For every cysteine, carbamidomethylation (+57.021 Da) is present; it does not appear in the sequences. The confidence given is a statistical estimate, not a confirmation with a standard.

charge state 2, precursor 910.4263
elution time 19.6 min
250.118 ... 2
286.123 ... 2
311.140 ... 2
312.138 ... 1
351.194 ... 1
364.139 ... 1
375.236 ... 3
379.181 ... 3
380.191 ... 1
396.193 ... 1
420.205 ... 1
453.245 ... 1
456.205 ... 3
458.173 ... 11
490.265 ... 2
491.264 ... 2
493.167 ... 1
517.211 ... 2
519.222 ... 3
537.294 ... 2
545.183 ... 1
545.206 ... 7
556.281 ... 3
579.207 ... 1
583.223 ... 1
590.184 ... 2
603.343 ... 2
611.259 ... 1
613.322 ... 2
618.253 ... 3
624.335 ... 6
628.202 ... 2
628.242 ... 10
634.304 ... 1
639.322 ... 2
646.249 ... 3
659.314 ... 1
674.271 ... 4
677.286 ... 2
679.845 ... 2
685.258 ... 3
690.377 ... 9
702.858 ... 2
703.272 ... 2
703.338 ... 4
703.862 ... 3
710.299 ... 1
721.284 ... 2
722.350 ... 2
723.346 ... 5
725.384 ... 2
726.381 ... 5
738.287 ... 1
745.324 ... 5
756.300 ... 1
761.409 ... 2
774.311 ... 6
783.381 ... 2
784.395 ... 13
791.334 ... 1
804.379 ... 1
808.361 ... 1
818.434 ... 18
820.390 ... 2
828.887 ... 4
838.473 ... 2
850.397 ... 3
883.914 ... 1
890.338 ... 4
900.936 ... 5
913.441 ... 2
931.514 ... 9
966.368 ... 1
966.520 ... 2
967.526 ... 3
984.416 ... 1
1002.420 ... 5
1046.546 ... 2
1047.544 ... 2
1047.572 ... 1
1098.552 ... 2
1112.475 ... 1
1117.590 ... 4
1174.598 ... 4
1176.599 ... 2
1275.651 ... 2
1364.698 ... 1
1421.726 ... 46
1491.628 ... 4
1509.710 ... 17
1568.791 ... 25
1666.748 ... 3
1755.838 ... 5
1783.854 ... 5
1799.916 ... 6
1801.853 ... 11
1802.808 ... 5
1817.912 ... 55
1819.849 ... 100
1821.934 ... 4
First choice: YFM(ox)STGADLGASLDSLR (99%)
PTMs: oxidation on M3 | Chemical formula: C78H122N20O28S | Monoisotopic mass: 1818.8458 Da | Mass error: -4.3 ppm | Intensity explained: 43% | Cleavages seen: 14 of 16 | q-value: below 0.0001 | Species: Akkermansia muciniphila | Neutral mass: 1818.838 Da | Stretches of unproven order: S15-R17
Peaks accounted for: 375.236 y3 | 490.265 y4 | 603.343 y5 | 690.377 y6 | 761.409 y7 | 818.434 y8 | 931.514 y9 | 1046.546 y10 | 1117.590 y11 | 1174.598 y12 | 1275.651 y13 | 1509.710 y15 | 828.887 y16 2+ | 311.140 b2 | 458.173 b3 | 545.206 b4 | 646.249 b5 | 703.272 b6 | 774.311 b7 | 1002.420 b9 | 820.390 y16-NH3 2+ | 628.242 b5-H2O | 685.258 b6-H2O | 756.300 b7-H2O | 984.416 b9-H2O | 1112.475 b11-H2O | 517.211 a4 | 1819.849 precursor | 1047.544 y10 M+1
Probably co-isolated: FTFPTQEQLTSYQVK [z=2] - 396.193 b3 | 624.335 y5 | 722.350 b6 | 725.384 y6 | 966.520 y8 | 1421.726 y12 | 1568.791 y13

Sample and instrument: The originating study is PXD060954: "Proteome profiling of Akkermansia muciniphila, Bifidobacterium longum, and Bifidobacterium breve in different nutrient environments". Organism of origin: Akkermansia muciniphila ATCC BAA-835. Sample details: strain: ATCC BAA-835; treatment: monoculture; medium: BHI base medium; material: cell pellet; time: 24 h. The proteins had been digested by trypsin. The data come from timsTOF Pro.